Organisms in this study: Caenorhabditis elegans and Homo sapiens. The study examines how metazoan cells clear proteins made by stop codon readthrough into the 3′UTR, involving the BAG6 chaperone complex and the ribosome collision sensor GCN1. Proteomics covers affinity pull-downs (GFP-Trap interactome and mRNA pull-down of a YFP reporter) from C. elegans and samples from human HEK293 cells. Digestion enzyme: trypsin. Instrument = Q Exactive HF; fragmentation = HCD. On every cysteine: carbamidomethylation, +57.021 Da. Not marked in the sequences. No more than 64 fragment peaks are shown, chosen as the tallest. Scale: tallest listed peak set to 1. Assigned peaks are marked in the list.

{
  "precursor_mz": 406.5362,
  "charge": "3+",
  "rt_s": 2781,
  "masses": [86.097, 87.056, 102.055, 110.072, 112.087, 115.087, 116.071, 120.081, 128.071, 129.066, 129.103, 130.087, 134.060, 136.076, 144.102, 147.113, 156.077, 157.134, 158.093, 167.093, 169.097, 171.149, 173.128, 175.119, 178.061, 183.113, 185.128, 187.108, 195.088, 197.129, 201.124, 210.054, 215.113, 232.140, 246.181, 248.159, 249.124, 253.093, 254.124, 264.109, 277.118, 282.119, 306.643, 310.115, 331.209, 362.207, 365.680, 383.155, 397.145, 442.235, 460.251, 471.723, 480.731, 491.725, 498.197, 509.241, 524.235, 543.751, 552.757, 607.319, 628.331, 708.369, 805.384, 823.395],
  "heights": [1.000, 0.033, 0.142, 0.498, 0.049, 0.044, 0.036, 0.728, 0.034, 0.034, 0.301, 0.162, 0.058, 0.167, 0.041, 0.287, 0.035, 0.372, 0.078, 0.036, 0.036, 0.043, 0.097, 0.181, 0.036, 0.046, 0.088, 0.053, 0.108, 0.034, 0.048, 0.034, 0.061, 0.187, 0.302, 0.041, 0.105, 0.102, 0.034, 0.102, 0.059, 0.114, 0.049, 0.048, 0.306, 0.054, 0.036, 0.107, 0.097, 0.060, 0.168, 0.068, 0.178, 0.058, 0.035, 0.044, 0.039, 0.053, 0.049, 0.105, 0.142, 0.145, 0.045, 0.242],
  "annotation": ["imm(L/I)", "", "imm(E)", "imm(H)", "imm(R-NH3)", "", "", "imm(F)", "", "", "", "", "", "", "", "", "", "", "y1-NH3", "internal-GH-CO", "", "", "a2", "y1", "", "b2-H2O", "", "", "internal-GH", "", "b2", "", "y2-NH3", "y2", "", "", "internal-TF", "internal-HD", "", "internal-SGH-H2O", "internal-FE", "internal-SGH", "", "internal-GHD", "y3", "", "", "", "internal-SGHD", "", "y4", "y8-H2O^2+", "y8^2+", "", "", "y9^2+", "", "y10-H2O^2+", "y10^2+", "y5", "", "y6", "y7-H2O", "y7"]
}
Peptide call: LSGHDTFEVGR (99%)
PTMs: none; Chemical formula: C52H80N16O18; Theoretical neutral mass: 1216.5836 Da; Error: +2.6 ppm; Explained intensity: 65%; Backbone bonds with an ion: 10 of 10; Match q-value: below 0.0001; Source protein: Prolyl 4-hydroxylase subunit alpha-2 (phy-2, Q20065); Order taken from the database: none